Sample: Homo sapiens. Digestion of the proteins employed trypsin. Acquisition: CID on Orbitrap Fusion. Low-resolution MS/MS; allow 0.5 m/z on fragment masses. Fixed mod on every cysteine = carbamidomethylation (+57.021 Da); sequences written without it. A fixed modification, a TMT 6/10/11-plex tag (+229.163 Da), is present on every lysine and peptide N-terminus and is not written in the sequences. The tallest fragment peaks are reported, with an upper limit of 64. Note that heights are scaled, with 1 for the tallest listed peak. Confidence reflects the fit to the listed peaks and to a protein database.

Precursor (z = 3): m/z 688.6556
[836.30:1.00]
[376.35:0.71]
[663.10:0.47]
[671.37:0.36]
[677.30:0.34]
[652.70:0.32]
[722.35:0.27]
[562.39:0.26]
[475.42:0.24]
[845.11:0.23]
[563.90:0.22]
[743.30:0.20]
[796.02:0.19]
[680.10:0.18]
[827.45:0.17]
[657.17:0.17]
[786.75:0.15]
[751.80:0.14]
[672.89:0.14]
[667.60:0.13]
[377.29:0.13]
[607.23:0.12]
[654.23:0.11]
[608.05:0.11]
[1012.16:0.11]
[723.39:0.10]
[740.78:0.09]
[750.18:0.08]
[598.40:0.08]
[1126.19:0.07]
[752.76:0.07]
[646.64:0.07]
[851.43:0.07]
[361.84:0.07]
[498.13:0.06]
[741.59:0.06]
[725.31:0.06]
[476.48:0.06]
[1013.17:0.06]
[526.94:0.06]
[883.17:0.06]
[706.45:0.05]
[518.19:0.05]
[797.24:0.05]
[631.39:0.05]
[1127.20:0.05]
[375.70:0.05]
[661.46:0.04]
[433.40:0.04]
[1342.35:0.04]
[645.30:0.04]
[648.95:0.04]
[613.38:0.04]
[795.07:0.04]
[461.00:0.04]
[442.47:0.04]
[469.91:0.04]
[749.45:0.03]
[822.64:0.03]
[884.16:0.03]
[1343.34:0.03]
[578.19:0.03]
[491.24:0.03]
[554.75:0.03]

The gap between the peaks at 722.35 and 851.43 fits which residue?
The gap comes to 129.08. The residue that fits is glutamate (E), residue mass 129.04.

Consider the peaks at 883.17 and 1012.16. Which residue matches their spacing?
Observed 128.99, residue mass 129.04, matched to glutamate (E).

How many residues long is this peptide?
Its length is 14 residues.

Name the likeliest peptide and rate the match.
{"CTSM(ox)ASENSECSVK": "high"}

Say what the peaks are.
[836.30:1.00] b13-H2O^2
[376.35:0.71] y1
[663.10:0.47] b10-H2O^2
[671.37:0.36] b10^2
[677.30:0.34] ?
[652.70:0.32] ?
[722.35:0.27] y4
[562.39:0.26] y3
[475.42:0.24] y2
[845.11:0.23] b13^2
[563.90:0.22] b8^2
[743.30:0.20] ?
[796.02:0.19] ?
[680.10:0.18] ?
[827.45:0.17] ?
[657.17:0.17] ?
[786.75:0.15] ?
[751.80:0.14] b11^2
[672.89:0.14] ?
[667.60:0.13] ?
[377.29:0.13] y1+i
[607.23:0.12] b9^2
[654.23:0.11] ?
[608.05:0.11] ?
[1012.16:0.11] b7
[723.39:0.10] y4+i
[740.78:0.09] ?
[750.18:0.08] ?
[598.40:0.08] b9-H2O^2
[1126.19:0.07] ?
[752.76:0.07] ?
[646.64:0.07] ?
[851.43:0.07] y5
[361.84:0.07] y4^2
[498.13:0.06] ?
[741.59:0.06] ?
[725.31:0.06] b4
[476.48:0.06] y2+i
[1013.17:0.06] b7+i
[526.94:0.06] y7^2
[883.17:0.06] b6
[706.45:0.05] ?
[518.19:0.05] ?
[797.24:0.05] ?
[631.39:0.05] ?
[1127.20:0.05] ?
[375.70:0.05] ?
[661.46:0.04] ?
[433.40:0.04] ?
[1342.35:0.04] b10
[645.30:0.04] ?
[648.95:0.04] ?
[613.38:0.04] ?
[795.07:0.04] ?
[461.00:0.04] ?
[442.47:0.04] ?
[469.91:0.04] y6^2
[749.45:0.03] ?
[822.64:0.03] ?
[884.16:0.03] b6+i
[1343.34:0.03] b10+i
[578.19:0.03] b3
[491.24:0.03] b2
[554.75:0.03] b8-H2O^2

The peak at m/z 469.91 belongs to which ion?
m/z: 469.91 | Ion: y6^2 | Description: the last 6 residues (SECSVK), charge 2+

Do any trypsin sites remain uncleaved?
None present.